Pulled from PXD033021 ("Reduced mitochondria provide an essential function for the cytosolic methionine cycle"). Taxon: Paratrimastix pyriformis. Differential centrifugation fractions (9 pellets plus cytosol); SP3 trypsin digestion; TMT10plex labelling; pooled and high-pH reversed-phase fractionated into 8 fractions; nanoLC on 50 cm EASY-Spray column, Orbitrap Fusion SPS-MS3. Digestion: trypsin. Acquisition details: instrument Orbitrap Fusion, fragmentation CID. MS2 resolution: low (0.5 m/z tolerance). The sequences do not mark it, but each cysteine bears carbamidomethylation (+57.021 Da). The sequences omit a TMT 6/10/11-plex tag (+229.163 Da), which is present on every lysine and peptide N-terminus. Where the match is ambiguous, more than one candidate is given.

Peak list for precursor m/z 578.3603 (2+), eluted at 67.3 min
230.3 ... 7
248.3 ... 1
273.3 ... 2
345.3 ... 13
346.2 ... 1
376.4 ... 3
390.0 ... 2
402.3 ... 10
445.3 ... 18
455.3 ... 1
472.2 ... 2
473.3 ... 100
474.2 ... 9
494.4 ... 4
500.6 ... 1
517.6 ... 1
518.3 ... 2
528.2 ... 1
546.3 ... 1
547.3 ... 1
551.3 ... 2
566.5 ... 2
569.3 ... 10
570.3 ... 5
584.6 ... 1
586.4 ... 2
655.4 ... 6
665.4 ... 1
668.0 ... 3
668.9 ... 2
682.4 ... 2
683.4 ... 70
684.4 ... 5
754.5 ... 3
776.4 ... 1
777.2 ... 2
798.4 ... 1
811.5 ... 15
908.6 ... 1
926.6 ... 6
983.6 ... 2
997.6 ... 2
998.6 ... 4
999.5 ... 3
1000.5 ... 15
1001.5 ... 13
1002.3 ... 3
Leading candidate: DAGLPPK, probability 0.70; DGALPPK, probability 0.15
These differ by one swap of neighbours.
Matched peaks (top candidate): 376.4 [y1], 811.5 [y6], 345.3 [b1], 445.3 [a3], 655.4 [a5], 473.3 [y2 or b3], 683.4 [y4 or b5], 569.3 [precursor-H2O²⁺]